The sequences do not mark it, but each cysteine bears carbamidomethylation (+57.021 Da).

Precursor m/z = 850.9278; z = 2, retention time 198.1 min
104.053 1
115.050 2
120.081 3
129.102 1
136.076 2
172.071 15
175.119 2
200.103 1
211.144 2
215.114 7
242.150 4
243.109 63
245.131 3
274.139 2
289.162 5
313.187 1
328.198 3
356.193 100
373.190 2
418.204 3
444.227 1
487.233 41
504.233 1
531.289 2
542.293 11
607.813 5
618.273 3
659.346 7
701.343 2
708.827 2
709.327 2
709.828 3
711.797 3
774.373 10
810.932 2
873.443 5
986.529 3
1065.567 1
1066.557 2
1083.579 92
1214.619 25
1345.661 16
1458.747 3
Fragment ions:
- 175.119: y1
- 289.162: y2
- 418.204: y3
- 531.289: y4
- 659.346: y5
- 774.373: y6
- 873.443: y7
- 986.529: y8
- 1083.579: y9
- 542.293: y9 2+
- 1214.619: y10
- 607.813: y10 2+
- 1345.661: y11
- 1458.747: y12
- 1065.567: y9-H2O
- 1066.557: y9-NH3
- 211.144: int(PL)
- 242.150: int(QL)
- 245.131: int(LM)
- 104.053: imm M
First choice: (ac)-EALMMPLVDQLENR
Confidence: highly likely, 90%
Alternative assignments: none
PTMs: acetylation on the N-terminus
Theoretical neutral mass: 1699.8273 Da
Error: +8.1 ppm
Share of listed intensity explained: 44%
Bond coverage: 12 of 13
Protein: HEAT repeat-containing protein 1 (HEATR1, Q9H583)
Location: 2017-2030
Taxon: Homo sapiens
Precursor neutral mass: 1699.841 Da

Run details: Source organism: Homo sapiens. The sample: material: cells; strain: 143B.TK- and its rho0 derivative (mixed); method: SILAC labelling, Q Exactive; silac mix: rho0 cells versus parental 143B.TK- cells. Peptides were fragmented with HCD.